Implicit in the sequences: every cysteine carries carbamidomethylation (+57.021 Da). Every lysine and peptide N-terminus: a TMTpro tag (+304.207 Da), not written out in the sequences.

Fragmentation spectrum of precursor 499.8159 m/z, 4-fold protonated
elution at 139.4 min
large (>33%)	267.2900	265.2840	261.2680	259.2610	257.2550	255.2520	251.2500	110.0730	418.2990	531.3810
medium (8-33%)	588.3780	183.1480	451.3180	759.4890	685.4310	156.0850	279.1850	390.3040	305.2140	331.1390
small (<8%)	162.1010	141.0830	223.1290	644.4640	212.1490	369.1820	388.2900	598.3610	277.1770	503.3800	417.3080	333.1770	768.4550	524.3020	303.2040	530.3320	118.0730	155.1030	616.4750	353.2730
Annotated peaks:
y1 451.3180
y2 588.3780
y3 685.4310
b1 418.2990
b2 531.3810
b3 644.4640
b4 759.4890
a1 390.3040
a3 616.4750
imm. H 110.0730
intact tag 305.2140
Proposed sequence: LLLDIPLQTPHK, very strong
Mods: only the fixed ones
Precursor mass error: -1.6 ppm
Intensity explained: 24%
Precursor neutral mass: 1995.234 Da

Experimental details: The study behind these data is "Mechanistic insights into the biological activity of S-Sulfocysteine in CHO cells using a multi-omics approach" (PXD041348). Species sampled: Cricetulus griseus. The sample: run type: fraction series; strain: CHO-K1 GS; material: cells; extract: tryptic peptides, high pH reversed-phase fraction; fraction: fraction 4. The proteins were cleaved with trypsin. MS/MS acquired on timsTOF Pro.